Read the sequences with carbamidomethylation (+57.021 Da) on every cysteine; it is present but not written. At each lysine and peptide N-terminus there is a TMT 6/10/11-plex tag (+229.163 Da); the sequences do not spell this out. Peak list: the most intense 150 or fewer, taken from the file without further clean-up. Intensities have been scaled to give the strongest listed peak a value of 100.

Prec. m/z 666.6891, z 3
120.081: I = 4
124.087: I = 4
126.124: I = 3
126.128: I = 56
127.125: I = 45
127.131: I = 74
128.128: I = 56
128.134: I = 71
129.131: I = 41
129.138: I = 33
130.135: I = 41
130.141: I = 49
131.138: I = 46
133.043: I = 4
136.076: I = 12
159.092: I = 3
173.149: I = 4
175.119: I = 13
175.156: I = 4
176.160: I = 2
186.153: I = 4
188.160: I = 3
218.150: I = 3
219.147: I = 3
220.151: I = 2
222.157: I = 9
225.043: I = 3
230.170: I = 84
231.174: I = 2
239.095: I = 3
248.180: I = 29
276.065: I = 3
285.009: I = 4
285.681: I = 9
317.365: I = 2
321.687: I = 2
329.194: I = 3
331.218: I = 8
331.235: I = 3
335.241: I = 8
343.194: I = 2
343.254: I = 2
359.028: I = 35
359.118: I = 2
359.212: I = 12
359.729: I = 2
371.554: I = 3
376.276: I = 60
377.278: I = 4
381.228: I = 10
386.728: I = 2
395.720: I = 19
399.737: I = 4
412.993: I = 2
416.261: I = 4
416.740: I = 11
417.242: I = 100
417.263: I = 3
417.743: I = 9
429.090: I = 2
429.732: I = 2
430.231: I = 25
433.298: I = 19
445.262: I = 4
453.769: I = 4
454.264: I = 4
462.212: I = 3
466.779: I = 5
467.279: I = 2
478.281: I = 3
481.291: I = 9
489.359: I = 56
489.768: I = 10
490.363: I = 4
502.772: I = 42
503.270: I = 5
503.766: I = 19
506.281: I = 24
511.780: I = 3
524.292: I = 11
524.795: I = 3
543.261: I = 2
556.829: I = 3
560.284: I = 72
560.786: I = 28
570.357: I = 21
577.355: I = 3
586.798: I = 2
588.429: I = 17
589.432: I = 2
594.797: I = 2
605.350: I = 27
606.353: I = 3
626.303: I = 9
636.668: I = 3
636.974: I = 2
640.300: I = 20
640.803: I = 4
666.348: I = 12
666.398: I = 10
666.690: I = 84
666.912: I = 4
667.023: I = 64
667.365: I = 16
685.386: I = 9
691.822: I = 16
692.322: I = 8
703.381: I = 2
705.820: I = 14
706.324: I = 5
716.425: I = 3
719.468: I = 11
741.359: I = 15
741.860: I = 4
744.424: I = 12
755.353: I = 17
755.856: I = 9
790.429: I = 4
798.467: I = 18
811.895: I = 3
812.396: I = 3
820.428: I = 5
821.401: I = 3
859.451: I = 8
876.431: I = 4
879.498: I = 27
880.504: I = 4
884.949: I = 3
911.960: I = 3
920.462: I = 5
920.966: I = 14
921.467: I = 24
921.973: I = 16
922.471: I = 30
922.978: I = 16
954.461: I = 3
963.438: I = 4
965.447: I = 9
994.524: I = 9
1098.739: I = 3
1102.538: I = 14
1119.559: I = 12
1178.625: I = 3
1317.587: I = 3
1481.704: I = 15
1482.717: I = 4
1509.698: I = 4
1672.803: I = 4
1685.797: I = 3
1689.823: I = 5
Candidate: EFVRQDDCMVLK [99%]
Modified residues: only the fixed ones
Explained intensity: 63%
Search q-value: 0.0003
Protein's organism: Homo sapiens
Ion assignments: 666.690 is precursor+++ | 230.170 is intact tag | 127.131 is reporter ion | 560.284 is b7++ | 128.134 is reporter ion | 667.023 is precursor+++ M+1 | 376.276 is y1 | 126.128 is reporter ion | 489.359 is y2 | 128.128 is reporter ion | 130.141 is reporter ion | 131.138 is reporter ion | 127.125 is reporter ion | 502.772 is b6++ | 130.135 is reporter ion | 129.131 is reporter ion | 129.138 is reporter ion | 560.786 is b7++ M+1 | 879.498 is y5 | 605.350 is b3 | 506.281 is b2 | 640.300 is b8++ | 755.353 is b10++ | 588.429 is y3 | 1481.704 is a10 | 705.820 is b9++ | 1102.538 is b7-NH3 | 744.424 is b4-NH3 | 359.212 is b1 | 1119.559 is b7 | 719.468 is y4 | 381.228 is b4++ | 994.524 is y6 | 755.856 is b10++ M+1 | 331.218 is a1 | 706.324 is b9++ M+1 | 503.270 is b6++ M+1 | 820.428 is y11++ | 120.081 is imm(F) | 445.262 is b5++ | 490.363 is y2 M+1 | 1482.717 is a10 M+1 | 880.504 is y5 M+1 | 1509.698 is b10 | 640.803 is b8++ M+1 | 377.278 is y1 M+1 | 133.043 is imm(C(cam)) | 577.355 is a3 | 478.281 is a2 | 812.396 is b11++ M+1 | 811.895 is b11++ | 126.124 is reporter ion | 606.353 is b3 M+1 | 359.118 is internal QDD | 589.432 is y3 M+1 | 231.174 is intact tag M+1

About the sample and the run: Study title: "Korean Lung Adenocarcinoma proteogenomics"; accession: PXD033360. The sample derives from Homo sapiens. Peptides were generated by digestion with trypsin. The fragmentation method was HCD, and the measurements were made on Q Exactive.